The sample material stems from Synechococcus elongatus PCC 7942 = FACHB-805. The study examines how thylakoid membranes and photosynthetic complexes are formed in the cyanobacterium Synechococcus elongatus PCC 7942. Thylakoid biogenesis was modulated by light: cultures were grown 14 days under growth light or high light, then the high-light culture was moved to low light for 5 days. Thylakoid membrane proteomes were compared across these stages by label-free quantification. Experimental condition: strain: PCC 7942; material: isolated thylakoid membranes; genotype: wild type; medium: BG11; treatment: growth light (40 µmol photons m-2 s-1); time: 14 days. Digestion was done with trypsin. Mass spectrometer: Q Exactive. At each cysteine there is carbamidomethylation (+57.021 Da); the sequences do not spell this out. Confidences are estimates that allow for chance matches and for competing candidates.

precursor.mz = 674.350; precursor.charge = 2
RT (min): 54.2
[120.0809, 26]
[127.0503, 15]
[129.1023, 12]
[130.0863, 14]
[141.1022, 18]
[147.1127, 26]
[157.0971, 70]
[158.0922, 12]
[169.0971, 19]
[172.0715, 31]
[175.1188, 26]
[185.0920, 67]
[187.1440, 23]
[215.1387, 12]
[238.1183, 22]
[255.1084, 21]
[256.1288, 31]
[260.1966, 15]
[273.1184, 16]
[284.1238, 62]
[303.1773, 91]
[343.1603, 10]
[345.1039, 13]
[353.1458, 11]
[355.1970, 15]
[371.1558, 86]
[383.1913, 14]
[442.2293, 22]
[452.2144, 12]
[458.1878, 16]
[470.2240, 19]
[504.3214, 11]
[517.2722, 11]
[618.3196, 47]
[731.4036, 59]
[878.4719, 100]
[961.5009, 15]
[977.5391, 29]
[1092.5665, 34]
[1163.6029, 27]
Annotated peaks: y1 175.1188, y3 303.1773, y5 517.2722, y6 618.3196, y7 731.4036, y8 878.4719, y9 977.5391, y10 1092.5665, y11 1163.6029, b2 185.0920, b3 256.1288, b4 371.1558, b5 470.2240, y1-NH3 158.0922, b3-H2O 238.1183, b4-H2O 353.1458, b5-H2O 452.2144, a2 157.0971, a4 343.1603, a5 442.2293, internal-PA-CO 141.1022, internal-PA 169.0971, internal-IT-CO 187.1440, internal-IT 215.1387, internal-PAD 284.1238, internal-PADV 383.1913, Imm-F 120.0809
Top hit: SPADVFITVDAGR
Confidence: near certain
PTMs: none
Formula: C59H94N16O20
Calculated monoisotopic mass: 1346.6830 Da
Intensity explained: 81%
Bonds covered: 9 of 12
Residues the ladder does not order: S1-P2, V9-D10, A11-G12